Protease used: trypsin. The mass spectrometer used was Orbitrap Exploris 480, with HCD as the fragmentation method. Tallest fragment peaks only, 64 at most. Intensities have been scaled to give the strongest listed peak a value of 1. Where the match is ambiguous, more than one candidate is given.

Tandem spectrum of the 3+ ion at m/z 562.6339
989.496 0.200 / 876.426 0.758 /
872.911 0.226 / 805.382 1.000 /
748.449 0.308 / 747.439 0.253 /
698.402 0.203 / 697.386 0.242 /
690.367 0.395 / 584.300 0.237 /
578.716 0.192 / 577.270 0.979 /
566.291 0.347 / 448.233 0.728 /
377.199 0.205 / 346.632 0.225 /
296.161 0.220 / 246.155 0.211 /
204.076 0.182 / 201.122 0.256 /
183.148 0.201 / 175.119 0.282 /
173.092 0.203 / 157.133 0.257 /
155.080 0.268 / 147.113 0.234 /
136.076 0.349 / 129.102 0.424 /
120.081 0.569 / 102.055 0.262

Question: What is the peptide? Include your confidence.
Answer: EALAAAGLLADIEAMAR [99%]

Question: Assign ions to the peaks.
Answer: 175.119: y1; 246.155: y2; 377.199: y3; 448.233: y4; 577.270: y5; 690.367: y6; 805.382: y7; 876.426: y8; 989.496: y9; 584.300: b7; 697.386: b8; 296.161: b3-H2O; 566.291: b7-H2O; 102.055: a1; 173.092: a2

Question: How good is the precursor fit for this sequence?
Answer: Theoretical m/z 562.6345; mass error -1.1 ppm.

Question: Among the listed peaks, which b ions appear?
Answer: b7 and b8.

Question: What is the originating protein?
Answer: Cytochrome bd-related ABC transport ATP-binding protein (pRL90277, Q1M8G5, Rhizobium johnstonii), residues 437 to 453 (not unique: other genes encoding it, 1).